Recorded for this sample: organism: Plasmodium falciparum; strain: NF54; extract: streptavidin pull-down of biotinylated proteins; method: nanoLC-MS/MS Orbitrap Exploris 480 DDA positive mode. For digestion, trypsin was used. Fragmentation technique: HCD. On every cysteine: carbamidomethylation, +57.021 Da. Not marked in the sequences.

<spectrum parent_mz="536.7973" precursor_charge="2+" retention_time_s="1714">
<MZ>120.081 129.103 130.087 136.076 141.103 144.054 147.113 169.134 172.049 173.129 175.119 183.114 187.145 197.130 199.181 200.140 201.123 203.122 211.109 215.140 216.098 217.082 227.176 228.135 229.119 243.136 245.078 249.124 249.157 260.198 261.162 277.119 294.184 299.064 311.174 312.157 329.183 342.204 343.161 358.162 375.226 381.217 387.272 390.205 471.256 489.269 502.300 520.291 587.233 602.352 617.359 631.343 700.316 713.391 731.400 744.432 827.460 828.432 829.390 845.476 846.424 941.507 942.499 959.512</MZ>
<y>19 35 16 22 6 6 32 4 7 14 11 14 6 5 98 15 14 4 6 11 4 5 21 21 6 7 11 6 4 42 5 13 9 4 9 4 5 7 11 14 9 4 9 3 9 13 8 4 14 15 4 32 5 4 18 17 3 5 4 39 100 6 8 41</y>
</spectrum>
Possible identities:
1. LLDEINDLK - 99%
Modified residues: none
Chemical formula: C47H81N11O17
Mass error: -1.1 ppm
Explained intensity: 63%
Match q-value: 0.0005
Precursor neutral mass: 1071.580 Da
Residues whose order the peaks leave open: none
Peak annotations: 129.10 y1-H2O | 130.09 y1-NH3 | 147.11 y1 | 199.18 a2 | 200.14 internal IN-CO | 201.12 internal LD-CO | 215.14 internal EI-CO | 217.08 internal DE-CO | 227.18 b2 | 228.14 internal IN | 229.12 internal LD | 243.14 internal EI | 245.08 internal DE | 260.20 y2 | 342.20 b3 | 343.16 internal IND | 358.16 internal LDE | 375.23 y3 | 471.26 y4-H2O | 489.27 y4 | 602.35 y5 | 713.39 y6-H2O | 731.40 y6 | 829.39 y7-NH3 | 846.42 y7 | 941.51 y8-H2O | 959.51 y8